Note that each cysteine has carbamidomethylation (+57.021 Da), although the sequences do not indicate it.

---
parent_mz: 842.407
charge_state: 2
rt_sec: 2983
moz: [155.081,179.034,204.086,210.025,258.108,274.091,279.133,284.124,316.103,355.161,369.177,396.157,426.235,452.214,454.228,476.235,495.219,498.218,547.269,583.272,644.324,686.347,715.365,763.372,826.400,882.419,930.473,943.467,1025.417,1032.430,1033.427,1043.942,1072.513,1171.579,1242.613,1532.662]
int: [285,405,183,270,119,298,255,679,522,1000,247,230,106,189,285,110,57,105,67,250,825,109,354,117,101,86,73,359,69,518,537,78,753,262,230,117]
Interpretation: SAPGEAVEVEAPAAEEK
Certainty: 0.99
Next best: none
Modified residues: none | Calculated monoisotopic mass: 1682.7999 Da | Cleavages seen: 9 of 16 | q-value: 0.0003 | Taxon: Salmo salar | Neutral mass: 1682.799 Da | Residues the ladder does not order: S1-A2, P3-E5, V9-E10, A14-K17
Annotation: 476.235 (y4) | 547.269 (y5) | 644.324 (y6) | 715.365 (y7) | 943.467 (y9) | 1072.513 (y10) | 1171.579 (y11) | 1242.613 (y12) | 763.372 (y15^2+) | 826.400 (y8-H2O) | 495.219 (b6-H2O) | 258.108 (internal GEA) | 284.124 (internal PGE) | 355.161 (internal APGE) | 369.177 (internal EAPA) | 454.228 (internal PGEAV) | 498.218 (internal PAAEE) | 583.272 (internal PGEAVE)

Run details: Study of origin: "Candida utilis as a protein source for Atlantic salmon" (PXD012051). The sample was sourced from Salmo salar. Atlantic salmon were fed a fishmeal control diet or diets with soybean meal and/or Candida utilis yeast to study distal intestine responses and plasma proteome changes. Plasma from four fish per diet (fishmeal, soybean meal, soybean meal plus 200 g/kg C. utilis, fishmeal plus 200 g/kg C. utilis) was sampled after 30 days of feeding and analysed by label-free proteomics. Sample conditions: material: blood plasma. The proteins were cleaved with trypsin. The measurements were made on Q Exactive.